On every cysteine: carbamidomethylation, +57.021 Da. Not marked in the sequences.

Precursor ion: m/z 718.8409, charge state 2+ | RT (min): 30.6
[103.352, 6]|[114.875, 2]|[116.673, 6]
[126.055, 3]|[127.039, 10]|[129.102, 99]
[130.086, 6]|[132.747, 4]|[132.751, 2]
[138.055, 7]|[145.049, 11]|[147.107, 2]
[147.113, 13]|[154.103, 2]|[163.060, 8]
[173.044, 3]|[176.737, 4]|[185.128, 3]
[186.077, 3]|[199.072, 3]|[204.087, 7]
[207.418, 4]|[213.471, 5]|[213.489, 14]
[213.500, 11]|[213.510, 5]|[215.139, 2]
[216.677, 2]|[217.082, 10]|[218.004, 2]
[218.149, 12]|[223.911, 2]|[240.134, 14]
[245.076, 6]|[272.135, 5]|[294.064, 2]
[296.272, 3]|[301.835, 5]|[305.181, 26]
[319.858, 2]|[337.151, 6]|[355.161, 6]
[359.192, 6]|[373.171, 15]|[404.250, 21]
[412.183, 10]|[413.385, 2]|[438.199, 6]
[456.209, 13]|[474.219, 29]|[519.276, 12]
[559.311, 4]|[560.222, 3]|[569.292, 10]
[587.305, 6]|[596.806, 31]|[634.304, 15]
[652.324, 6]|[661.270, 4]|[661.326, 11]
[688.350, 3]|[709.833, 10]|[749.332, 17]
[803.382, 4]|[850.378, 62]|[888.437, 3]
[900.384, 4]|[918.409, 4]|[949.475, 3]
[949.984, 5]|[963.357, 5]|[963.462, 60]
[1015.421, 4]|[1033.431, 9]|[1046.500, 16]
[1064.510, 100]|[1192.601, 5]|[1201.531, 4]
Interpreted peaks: y1 147.11, y2 218.15, y3 305.18, y4 404.25, y5 519.28, y6 634.30, y7 749.33, y8 850.38, y9 963.46, y10 1064.51, y11 1192.60, y11 2+ 596.81, y12 2+ 661.33, b2 245.08, b3 373.17, b4 474.22, b5 587.31, b6 688.35, b7 803.38, b8 918.41, b9 1033.43, y1-H2O 129.10, y1-NH3 130.09, y10-H2O 1046.50, y12-H2O 2+ 652.32, b3-H2O 355.16, b4-H2O 456.21, b5-H2O 569.29, b9-H2O 1015.42, a2 217.08, a5 559.31, precursor-H2O 2+ 709.83, internal TI 215.14, internal EKT 359.19
Best hit: DEKTITDDDVSAK (confidence 0.99)
Modified residues: none
Formula: C58H97N15O27
Mass error: -0.4 ppm
Backbone bonds with an ion: 12 of 12
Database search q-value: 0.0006
From protein: Uncharacterized protein (AWC38_SpisGene4534, A0A2B4SQ90)
Residues: 34-46
Organism: Stylophora pistillata

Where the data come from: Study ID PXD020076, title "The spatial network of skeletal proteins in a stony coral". The biological material was derived from Stylophora pistillata. The enzyme used for digestion was trypsin. Tandem mass spectra were obtained on Q Exactive HF.